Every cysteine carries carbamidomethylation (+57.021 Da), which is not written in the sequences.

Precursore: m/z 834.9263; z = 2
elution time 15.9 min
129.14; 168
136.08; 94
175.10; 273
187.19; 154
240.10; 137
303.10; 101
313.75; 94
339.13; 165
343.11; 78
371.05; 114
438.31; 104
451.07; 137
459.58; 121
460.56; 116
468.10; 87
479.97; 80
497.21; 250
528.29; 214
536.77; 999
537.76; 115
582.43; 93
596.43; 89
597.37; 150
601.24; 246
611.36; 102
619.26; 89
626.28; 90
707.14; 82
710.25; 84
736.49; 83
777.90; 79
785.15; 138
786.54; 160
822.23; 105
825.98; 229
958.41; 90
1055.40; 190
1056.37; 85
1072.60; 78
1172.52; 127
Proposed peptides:
* (pyro)-QQVEEPGPPARPPQR - 99%
Elemental formula: C72H113N23O23
Matched intensity: 51%
Bonds covered: 7 of 14
Measured neutral mass: 1667.838 Da
Fragment assignments: 175.10 -> y1, 303.10 -> y2, 497.21 -> y4, 1072.60 -> y10, 536.77 -> y10^2, 601.24 -> y11^2, 240.10 -> b2, 339.13 -> b3, 468.10 -> b4, 597.37 -> b5, 1172.52 -> b11, 479.97 -> y9-NH3^2, 451.07 -> b4-NH3, 825.98 -> precursor-H2O^2

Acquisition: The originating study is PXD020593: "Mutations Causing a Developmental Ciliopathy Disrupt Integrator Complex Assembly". The study's record names Drosophila melanogaster and Homo sapiens. Sample conditions: strain: S2. Proteins were cut into peptides with trypsin. The instrument used was Orbitrap Fusion. The fragment scans are low resolution (about ±0.5 m/z).